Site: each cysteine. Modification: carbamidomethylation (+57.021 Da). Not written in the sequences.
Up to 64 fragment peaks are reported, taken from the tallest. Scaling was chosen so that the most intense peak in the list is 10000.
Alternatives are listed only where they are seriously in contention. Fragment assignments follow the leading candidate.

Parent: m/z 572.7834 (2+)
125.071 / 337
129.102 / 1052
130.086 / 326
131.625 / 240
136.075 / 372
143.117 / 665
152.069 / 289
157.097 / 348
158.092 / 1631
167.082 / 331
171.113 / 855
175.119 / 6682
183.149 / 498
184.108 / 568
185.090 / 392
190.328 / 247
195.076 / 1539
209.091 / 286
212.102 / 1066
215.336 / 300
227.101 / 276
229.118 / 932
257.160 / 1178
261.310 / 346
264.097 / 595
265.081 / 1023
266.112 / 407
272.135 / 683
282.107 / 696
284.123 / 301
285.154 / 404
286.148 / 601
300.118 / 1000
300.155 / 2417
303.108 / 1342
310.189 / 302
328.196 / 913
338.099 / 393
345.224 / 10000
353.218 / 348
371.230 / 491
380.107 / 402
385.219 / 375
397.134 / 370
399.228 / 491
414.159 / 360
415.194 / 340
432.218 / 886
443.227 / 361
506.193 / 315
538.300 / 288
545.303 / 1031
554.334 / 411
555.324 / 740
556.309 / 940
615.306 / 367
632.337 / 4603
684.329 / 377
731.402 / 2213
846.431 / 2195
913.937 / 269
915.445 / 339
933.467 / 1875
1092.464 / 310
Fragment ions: 175.119: y(1) +R; 432.218: y(3) +EQ; 545.303: y(4) +L; 632.337: y(5) +S; 731.402: y(6) +V; 846.431: y(7) +D; 933.467: y(8) +S; 212.102: b(2) +NP; 414.159: b(4) +SD; 158.092: y(1)-NH3; 286.148: y(2)-NH3; 415.194: y(3)-NH3; 615.306: y(5)-NH3; 915.445: y(8)-H2O; 195.076: b(2)-NH3; 282.107: b(3)-NH3; 397.134: b(4)-NH3; 184.108: a(2); 157.097: internal-PS-CO; 167.082: internal-PS-H2O; 185.090: internal-PS; 300.118: internal-PSD
Match: NPSDVSLEQR
Confidence: 99%
Other possibilities: none close
Modified residues: none; Chemical formula: C46H77N15O19; Theoretical neutral mass: 1143.5520 Da; Mass error: +0.2 ppm; Backbone bonds with an ion: 7 of 9; From protein: SH3 domain-containing protein (KXV57_007035, A0A9P8ST15); Order taken from the database: N1-P2, E8-Q9

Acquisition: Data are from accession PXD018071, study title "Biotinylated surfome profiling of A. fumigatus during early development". Origin (species): Aspergillus fumigatus CEA10. Recorded for this sample: strain: CEA10; extract: SDS buffer extract. Peptides were generated by digestion with trypsin. Instrument = Q Exactive HF.